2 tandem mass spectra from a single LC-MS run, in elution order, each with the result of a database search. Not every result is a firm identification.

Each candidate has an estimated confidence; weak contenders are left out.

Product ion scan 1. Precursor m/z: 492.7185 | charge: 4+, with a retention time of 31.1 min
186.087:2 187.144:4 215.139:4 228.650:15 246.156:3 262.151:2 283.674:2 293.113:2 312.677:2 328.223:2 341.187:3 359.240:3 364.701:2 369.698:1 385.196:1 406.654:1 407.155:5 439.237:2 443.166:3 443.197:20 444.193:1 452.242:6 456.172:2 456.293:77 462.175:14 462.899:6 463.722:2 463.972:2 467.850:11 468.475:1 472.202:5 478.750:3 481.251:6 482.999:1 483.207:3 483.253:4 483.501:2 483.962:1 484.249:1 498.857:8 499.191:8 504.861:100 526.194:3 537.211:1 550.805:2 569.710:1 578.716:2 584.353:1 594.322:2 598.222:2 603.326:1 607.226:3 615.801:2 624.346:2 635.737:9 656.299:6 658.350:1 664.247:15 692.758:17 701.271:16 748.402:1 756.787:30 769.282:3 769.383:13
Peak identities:
y2	246.156
y3	359.240
y4	456.293
y4²⁺	228.650
y5	584.353
b11²⁺	578.716
b12²⁺	607.226
b13²⁺	635.737
b14²⁺	664.247
b14³⁺	443.166
b15²⁺	692.758
b15³⁺	462.175
b16²⁺	756.787
b16³⁺	504.861
b17³⁺	537.211
y6-NH3	624.346
y6-NH3²⁺	312.677
y7-NH3²⁺	341.187
y8-NH3²⁺	369.698
b10-H2O²⁺	526.194
b11-H2O²⁺	569.710
b12-H2O²⁺	598.222
internal-GQ	186.087
ID: SHHAPMS(+79.97)PGSSGGGGQPLAR
ID confidence: 60%
Also possible: S(+79.97)HHAPMSPGSSGGGGQPLAR (confidence 10%); SHHAPMSPGS(+79.97)SGGGGQPLAR (confidence 10%); SHHAPMSPGSS(+79.97)GGGGQPLAR (confidence 5%)
The peaks do not settle the modification site.

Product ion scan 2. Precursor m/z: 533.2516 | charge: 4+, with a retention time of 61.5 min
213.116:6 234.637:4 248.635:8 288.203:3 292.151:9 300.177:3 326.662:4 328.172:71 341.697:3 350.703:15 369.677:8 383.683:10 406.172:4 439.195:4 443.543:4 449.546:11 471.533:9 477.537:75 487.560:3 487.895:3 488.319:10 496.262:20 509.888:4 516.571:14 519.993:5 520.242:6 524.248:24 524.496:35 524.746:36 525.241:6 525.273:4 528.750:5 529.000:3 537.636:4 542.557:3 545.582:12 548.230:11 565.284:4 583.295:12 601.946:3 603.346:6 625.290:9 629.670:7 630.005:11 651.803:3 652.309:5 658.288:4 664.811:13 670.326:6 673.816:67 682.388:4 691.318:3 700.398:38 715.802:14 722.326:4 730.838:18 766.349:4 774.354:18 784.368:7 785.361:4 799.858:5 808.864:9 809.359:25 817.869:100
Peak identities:
y2	288.203
y4	488.319
y5	603.346
y6	700.398
y6²⁺	350.703
y11²⁺	625.290
y12²⁺	673.816
y13²⁺	730.838
y14²⁺	774.354
y15²⁺	817.869
b3	328.172
b4²⁺	213.116
b5	496.262
b5²⁺	248.635
b6	583.295
b6²⁺	292.151
b7	670.326
b8	784.368
b13²⁺	658.288
b14²⁺	715.802
y6-H2O	682.388
y6-H2O²⁺	341.697
y12-H2O²⁺	664.811
y13-NH3²⁺	722.326
y15-H2O²⁺	808.864
y15-NH3²⁺	809.359
b6-H2O	565.284
b7-H2O	652.309
b7-H2O²⁺	326.662
b8-H2O²⁺	383.683
a3	300.177
precursor-H2O⁴⁺	528.750
precursor-NH3⁴⁺	529.000
ID: RGNPASSNPPAEVDPDTVLR with a calcium ion in place of two protons (+37.947 Da); the site is not settled
ID confidence: 90%

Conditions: The sample was obtained from Mus musculus. Sample details: strain: mouse embryonic stem cells; material: nuclear extract; treatment: DSSO cross-linking; extract: anti-ARID1A immunoprecipitation, high-pH reversed-phase fractionated. The digest was prepared with trypsin. Acquired on Orbitrap Fusion Lumos with CID.